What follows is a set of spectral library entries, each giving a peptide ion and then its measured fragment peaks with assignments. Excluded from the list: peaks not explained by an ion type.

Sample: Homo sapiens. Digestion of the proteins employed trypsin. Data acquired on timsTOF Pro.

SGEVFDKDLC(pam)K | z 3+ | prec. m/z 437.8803
286.143 190 internal-GEV
321.159 316 y2
359.159 331 internal-DKD
434.246 325 y3
470.236 159 y7²⁺
470.737 188 y7²⁺ M+1
519.763 510 y8²⁺
549.271 492 y4
612.808 609 y10²⁺
677.368 489 y5
792.396 395 y6
793.395 399 y6 M+1
939.458 999 y7
Conf.: almost certain, 99%

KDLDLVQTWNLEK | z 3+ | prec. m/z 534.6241
258.150 168 y2-H2O
389.240 172 y3
472.239 390 b4
503.280 421 y4
550.296 774 b9²⁺
557.330 501 a5
585.328 925 b5
656.392 222 a6
684.392 521 b6
689.357 977 y5
790.408 999 y6
812.446 285 b7
900.464 195 y7-H2O
901.442 781 y7-NH3
918.468 301 y7
Conf.: almost certain, 99%